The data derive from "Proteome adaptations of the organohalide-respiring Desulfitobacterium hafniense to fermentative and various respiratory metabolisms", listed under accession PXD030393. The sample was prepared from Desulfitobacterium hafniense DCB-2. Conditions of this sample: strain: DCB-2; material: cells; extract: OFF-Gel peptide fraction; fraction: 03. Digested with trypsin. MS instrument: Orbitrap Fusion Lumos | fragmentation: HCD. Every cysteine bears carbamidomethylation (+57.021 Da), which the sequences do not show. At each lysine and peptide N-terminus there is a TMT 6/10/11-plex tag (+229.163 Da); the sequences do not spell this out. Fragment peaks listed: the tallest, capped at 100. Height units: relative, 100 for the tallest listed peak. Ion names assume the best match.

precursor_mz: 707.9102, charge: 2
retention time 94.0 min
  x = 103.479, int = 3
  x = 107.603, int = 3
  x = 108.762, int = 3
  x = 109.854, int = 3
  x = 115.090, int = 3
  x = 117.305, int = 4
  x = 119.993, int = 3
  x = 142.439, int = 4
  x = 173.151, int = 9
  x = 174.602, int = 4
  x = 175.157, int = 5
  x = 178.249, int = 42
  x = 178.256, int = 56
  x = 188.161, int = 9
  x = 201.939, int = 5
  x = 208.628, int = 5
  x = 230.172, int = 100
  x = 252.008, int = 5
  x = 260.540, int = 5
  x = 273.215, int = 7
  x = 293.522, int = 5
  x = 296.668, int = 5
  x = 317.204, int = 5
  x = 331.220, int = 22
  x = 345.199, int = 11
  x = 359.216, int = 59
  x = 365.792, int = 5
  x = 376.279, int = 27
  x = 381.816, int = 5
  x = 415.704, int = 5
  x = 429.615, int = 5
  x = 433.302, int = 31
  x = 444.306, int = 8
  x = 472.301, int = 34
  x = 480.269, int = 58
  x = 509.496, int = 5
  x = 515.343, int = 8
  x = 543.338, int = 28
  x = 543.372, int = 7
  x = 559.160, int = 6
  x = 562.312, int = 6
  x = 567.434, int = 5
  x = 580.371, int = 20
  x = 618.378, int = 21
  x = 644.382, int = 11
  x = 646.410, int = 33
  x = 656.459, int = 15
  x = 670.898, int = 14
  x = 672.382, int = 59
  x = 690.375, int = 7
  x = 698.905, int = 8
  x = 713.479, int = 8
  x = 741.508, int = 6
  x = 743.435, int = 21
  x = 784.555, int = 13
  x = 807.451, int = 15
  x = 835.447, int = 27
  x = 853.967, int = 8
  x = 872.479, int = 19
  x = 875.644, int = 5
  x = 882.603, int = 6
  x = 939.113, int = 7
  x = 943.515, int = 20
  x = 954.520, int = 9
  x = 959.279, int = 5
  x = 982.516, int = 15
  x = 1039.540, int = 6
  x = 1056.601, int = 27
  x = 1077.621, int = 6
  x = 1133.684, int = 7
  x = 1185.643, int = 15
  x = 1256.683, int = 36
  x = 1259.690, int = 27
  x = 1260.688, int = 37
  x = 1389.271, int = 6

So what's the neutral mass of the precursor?
The value is 1413.806 Da, the product of (m/z − 1.00728) and 2.

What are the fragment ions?
y1 376.279; y2 433.302; y3 580.371; y4 743.435; y5 872.479; y6 943.515; y7 1056.601; b1 359.216; b2 472.301; b3 543.338; b4 672.382; b5 835.447; b6 982.516; b7 1039.540; a1 331.220; a2 444.306; a3 515.343; a5 807.451; a6 954.520; p-H2O^2 698.905; whole tag 230.172

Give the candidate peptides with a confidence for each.
ELAEYFGK, 99%

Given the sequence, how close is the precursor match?
The computed m/z is 707.9028; the error is therefore +10.5 ppm.